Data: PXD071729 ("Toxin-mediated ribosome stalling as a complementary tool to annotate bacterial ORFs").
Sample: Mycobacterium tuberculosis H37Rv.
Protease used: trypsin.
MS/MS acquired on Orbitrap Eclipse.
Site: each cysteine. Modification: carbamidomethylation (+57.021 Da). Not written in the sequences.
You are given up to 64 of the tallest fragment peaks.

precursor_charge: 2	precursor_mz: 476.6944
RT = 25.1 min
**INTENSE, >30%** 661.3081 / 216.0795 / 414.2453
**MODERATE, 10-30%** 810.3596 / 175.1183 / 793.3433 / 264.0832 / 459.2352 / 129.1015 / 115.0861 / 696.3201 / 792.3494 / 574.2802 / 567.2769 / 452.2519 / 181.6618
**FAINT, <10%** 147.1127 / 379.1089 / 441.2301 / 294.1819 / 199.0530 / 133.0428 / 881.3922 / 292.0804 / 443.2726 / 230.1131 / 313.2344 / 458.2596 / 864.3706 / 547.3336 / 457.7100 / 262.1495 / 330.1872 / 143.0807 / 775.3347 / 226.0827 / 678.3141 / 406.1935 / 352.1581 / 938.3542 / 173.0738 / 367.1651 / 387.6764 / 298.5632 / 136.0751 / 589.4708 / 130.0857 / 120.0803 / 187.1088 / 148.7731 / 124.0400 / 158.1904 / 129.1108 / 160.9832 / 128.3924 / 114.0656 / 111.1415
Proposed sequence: CMSCPAAR (prob. 99%)
Modifications: only the fixed ones; Chemical formula: C35H61N13O12S3; Calculated mass: 951.3725 Da; Error: +1.9 ppm; Cleavages seen: 5 of 7; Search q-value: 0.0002; Residues whose order the peaks leave open: P5-A7
Annotation: 175.1183 -> y_1 +R | 414.2453 -> y_4 +PAA | 574.2802 -> y_5 +C | 661.3081 -> y_6 +S | 792.3494 -> y_7 +M | 292.0804 -> b_2 +CM | 379.1089 -> b_3 +S | 775.3347 -> y_7-NH3 | 387.6764 -> y_7-H2O^2 | 133.0428 -> a_1 | 264.0832 -> a_2
Probable co-eluting peptide: AANEDGTFK (2+), giving 143.0807 -> b_2 | 147.1127 -> y_1 | 294.1819 -> y_2 | 452.2519 -> y_4 | 567.2769 -> y_5 | 696.3201 -> y_6 | 810.3596 -> y_7